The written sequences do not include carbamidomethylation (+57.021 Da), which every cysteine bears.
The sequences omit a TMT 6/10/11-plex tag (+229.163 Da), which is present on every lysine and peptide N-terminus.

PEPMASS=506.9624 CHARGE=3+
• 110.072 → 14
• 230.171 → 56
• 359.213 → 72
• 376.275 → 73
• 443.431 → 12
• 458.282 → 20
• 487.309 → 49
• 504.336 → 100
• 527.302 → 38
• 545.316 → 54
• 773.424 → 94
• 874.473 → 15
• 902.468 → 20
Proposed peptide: EVSLDEIQK
Confidence: 0.99
Other possibilities: none close
Molecular formula: C61[13C]8H117N13[15N]2O22
Precursor error: -3.5 ppm
Explained intensity: 96%
Bond coverage: 7 of 8
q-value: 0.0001
Precursor neutral mass: 1517.865 Da
Peak assignments:
whole tag 230.171
b1+ 359.213
y1+ 376.275
b2+ 458.282
y2-NH3+ 487.309
y2+ 504.336
b3-H2O+ 527.302
b3+ 545.316
b5+ 773.424
a6+ 874.473
b6+ 902.468

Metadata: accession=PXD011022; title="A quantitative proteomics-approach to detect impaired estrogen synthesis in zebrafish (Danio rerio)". The sample was prepared from Danio rerio. Sample conditions: material: testis; time: 21 days exposure. The proteins underwent trypsin digestion. Spectra from Q Exactive.